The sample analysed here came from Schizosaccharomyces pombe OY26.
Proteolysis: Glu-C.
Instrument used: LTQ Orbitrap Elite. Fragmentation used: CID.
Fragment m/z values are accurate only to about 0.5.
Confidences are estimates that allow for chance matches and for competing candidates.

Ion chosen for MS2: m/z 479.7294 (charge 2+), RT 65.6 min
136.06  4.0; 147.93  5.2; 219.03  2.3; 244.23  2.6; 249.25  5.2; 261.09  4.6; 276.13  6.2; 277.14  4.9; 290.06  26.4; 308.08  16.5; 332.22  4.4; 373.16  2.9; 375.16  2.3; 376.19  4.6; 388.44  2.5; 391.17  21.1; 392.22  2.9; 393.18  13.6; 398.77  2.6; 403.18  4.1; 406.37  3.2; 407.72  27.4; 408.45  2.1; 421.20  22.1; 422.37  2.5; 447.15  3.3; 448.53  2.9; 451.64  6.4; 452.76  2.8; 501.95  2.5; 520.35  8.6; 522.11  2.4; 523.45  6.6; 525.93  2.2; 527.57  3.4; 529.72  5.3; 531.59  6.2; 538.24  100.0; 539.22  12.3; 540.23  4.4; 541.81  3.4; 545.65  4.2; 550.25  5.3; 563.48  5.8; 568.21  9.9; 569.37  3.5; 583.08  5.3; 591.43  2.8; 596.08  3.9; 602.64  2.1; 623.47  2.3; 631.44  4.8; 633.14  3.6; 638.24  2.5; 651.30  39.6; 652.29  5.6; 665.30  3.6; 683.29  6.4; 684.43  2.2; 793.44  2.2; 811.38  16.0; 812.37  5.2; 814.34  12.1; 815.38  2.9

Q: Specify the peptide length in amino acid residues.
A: 8 residues long.

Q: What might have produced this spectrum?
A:
1. GSYLFDKE - 0.99

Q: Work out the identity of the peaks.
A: immonium Y 136.06, y2 276.13, b3-H2O 290.06, b3 308.08, y3-H2O 373.16, y3 391.17, y3 13C 392.22, a4 393.18, b4-H2O 403.18, y6^2 407.72, b4 421.20, b4 13C 422.37, y4 538.24, y4 13C 539.22, b5-H2O 550.25, b5 568.21, b5 13C 569.37, y5 651.30, y5 13C 652.29, b6-H2O 665.30, b6 683.29, b6 13C 684.43, b7-H2O 793.44, b7 811.38, b7 13C 812.37, y6 814.34, y6 13C 815.38

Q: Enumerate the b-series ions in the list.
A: b3, b4, b5, b6 and b7.

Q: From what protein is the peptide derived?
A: Probable acetylornithine aminotransferase, mitochondrial (arg1, O74548), residues 63 to 70.